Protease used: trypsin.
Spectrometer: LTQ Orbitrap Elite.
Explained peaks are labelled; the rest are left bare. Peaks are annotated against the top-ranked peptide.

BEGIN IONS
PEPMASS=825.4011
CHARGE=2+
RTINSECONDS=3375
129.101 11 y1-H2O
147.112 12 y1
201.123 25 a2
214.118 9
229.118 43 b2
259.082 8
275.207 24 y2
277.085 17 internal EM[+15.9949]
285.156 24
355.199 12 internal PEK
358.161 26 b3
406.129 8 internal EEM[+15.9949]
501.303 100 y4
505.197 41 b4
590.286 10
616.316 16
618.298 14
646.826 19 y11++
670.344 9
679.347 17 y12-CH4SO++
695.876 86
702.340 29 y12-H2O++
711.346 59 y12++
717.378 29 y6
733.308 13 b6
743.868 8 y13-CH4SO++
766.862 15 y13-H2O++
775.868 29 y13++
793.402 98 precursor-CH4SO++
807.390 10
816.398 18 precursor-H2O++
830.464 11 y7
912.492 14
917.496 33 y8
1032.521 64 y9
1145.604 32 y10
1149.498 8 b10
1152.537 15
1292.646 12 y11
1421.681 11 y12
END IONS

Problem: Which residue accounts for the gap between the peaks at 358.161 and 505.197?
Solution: The observed gap, 147.036, agrees with the residue mass of methionine (M) with oxidation, 147.035.

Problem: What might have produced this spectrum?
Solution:
1. VEEM[+15.9949]IDSITDPEKK (confidence 0.99)